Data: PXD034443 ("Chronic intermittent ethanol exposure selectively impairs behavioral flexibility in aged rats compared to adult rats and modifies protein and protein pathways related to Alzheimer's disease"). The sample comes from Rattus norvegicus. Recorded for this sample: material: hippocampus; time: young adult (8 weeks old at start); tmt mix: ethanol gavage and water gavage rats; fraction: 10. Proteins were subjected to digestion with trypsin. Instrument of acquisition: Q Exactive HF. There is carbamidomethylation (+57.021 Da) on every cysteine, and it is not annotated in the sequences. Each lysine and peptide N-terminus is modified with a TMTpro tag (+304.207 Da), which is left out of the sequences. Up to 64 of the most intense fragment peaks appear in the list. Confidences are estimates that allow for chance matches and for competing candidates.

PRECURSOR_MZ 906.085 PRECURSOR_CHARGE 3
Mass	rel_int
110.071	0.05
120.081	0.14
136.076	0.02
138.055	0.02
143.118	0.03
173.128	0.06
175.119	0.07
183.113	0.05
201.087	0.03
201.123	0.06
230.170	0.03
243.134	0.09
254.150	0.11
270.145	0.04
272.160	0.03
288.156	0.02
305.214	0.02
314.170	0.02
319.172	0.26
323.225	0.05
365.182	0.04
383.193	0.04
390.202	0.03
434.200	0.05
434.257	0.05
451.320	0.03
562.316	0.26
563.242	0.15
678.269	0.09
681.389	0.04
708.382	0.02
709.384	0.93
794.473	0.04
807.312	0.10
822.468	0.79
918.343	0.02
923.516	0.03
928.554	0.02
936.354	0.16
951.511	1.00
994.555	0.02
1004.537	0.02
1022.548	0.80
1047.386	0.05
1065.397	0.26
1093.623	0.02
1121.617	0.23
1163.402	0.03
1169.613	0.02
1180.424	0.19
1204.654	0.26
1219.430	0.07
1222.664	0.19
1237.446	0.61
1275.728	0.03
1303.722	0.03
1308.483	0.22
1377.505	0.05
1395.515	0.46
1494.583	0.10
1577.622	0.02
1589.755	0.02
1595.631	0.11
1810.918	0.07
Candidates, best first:
1. EQFLEAVTVSAGDEEEDEDGSR 0.99
Chemical formula: C106[13C]7H175N27[15N]2O48
Matched intensity: 95%
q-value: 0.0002
Measured neutral mass: 2715.233 Da
Peak assignments: 951.511 (b5), 709.384 (b3), 1022.548 (b6), 822.468 (b4), 1237.446 (y11), 1395.515 (y13), 319.172 (y3), 562.316 (b2), 1065.397 (y9), 1204.654 (b8-H2O), 1121.617 (b7), 1308.483 (y12), 1222.664 (b8), 1180.424 (y10), 936.354 (y8), 563.242 (y5), 120.081 (imm(F)), 254.150 (int(AVT-H2O)), 1595.631 (y15), 807.312 (y7), 1494.583 (y14), 243.134 (int(LE)), 678.269 (y6), 175.119 (y1), 1219.430 (y11-H2O), 201.123 (int(VT)), 173.128 (int(VT-CO)), 434.257 (b1), 183.113 (int(VT-H2O)), 1047.386 (y9-H2O), 434.200 (y4), 1377.505 (y13-H2O), 270.145 (int(TVS-H2O)), 794.473 (a4), 681.389 (a3), 1303.722 (b9-H2O), 923.516 (a5), 390.202 (int(FLE)), 272.160 (int(AVT)), 1163.402 (y10-NH3), 201.087 (int(EA)), 1004.537 (b6-H2O), 918.343 (y8-H2O), 1093.623 (a7), 288.156 (int(TVS)), 314.170 (int(LEA)), 305.214 (whole tag), 994.555 (a6), 1577.622 (y15-H2O)